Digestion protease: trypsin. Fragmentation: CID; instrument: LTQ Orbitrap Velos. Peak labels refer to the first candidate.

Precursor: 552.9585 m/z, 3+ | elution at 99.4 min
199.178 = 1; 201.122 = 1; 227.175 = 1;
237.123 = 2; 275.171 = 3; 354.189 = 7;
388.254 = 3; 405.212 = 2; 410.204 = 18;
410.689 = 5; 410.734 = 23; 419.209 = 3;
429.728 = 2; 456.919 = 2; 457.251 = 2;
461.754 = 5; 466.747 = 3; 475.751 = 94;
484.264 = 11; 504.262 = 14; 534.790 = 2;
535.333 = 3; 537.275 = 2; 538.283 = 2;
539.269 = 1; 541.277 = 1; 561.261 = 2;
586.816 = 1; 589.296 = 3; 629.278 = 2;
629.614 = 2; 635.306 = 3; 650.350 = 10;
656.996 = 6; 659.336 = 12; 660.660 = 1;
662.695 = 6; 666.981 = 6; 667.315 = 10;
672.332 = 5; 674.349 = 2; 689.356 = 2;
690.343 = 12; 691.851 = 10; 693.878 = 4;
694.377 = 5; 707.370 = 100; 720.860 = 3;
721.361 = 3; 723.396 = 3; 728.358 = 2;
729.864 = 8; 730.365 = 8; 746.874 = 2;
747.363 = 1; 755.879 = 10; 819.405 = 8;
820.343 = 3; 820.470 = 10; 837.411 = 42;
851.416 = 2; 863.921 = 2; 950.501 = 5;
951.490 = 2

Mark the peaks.
275.171: y2, 354.189: y6++, 388.254: y3, 410.734: y7++, 475.751: y8-NH3++, 484.264: y8++, 534.790: y9++, 589.296: b5, 650.350: y5, 672.332: b6-H2O, 689.356: y6-H2O, 690.343: b6, 707.370: y6, 720.860: y12-H2O++, 721.361: y12-H2O++ isotope, 729.864: y12++, 730.365: y12++ isotope, 819.405: b7-H2O, 837.411: b7, 950.501: b8

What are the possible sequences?
* VVNEFTFLGDFIQK	0.99

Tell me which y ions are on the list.
y2, y3, y5, y6, y7, y8, y9 and y12.